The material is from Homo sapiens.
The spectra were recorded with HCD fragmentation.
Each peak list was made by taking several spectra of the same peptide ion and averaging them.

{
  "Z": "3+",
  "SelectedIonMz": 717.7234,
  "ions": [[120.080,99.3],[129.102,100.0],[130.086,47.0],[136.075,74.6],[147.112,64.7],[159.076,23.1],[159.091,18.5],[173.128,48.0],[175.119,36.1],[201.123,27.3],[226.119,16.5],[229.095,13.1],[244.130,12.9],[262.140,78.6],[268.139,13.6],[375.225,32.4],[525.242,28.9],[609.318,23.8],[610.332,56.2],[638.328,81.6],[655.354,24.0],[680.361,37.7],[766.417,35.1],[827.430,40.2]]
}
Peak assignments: 120.080 immonium F, 129.102 y1-18, 130.086 y1-17, 147.112 y1, 159.076 internal AS, 229.095 internal NN, 244.130 y2-18, 262.140 y2, 268.139 b2-18, 375.225 y3, 525.242 b4-18, 609.318 y5, 638.328 b5-18, 680.361 y6, 766.417 b6-18, 827.430 y7
Candidate peptides: {"EREQIKALNNKFASFIDK": "90%"}
Molecular formula: C96H155N27O29; Intensity explained: 71%; Stretches of unproven order: E1-K11, S14-F15